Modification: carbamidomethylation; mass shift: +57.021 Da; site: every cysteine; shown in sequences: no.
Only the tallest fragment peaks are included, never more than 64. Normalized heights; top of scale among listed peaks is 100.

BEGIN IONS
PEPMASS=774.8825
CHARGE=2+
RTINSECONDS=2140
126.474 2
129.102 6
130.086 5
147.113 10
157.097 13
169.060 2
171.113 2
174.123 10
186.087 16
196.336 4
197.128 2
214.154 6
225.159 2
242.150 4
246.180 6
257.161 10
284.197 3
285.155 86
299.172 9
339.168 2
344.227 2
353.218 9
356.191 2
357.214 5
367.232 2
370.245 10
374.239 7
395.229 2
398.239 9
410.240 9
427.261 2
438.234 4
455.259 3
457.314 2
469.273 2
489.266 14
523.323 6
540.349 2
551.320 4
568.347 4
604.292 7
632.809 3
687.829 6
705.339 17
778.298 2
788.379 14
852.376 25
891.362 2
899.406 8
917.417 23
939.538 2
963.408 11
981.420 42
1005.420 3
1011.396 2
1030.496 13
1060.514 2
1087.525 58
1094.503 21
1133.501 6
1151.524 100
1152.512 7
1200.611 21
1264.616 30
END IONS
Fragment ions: 147.113 = y1+ +K, 246.180 = y2+ +V, 374.239 = y3+ +Q, 489.266 = y4+ +D, 604.292 = y5+ +D, 705.339 = y6+ +T, 852.376 = y7+ +M[+15.9949], 981.420 = y8+ +E, 1094.503 = y9+ +L, 1151.524 = y10+ +G, 1264.616 = y11+ +L, 632.809 = y11++, 157.097 = b2+ +VG, 285.155 = b3+ +Q, 398.239 = b4+ +L, 455.259 = b5+ +G, 568.347 = b6+ +L, 130.086 = y1-NH3+, 357.214 = y3-NH3+, 788.379 = y7-CH4SO+, 917.417 = y8-CH4SO+, 963.408 = y8-H2O+, 1087.525 = y10-CH4SO+, 1133.501 = y10-H2O+, 1200.611 = y11-CH4SO+, 687.829 = y12-H2O++, 438.234 = b5-NH3+, 551.320 = b6-NH3+, 129.102 = a2+, 257.161 = a3+, 370.245 = a4+, 540.349 = a6+, 171.113 = LG internal, 186.087 = GQ internal, 214.154 = QL-CO internal, 242.150 = QL internal, 284.197 = LGL internal, 299.172 = GQL internal, 356.191 = GQLG internal
Candidates, best first:
1. VGQLGLEM[+15.9949]TDDQVK 0.99
Modifications: oxidation on M8
Formula: C64H109N17O25S
Monoisotopic mass: 1547.7501 Da
Precursor error: +0.2 ppm
Cleavages seen: 12 of 13
Order not fixed by the main ion series: V1-G2

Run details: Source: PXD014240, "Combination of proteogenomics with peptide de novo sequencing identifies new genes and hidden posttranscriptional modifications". The material is from Sordaria macrospora. Cleaved with trypsin.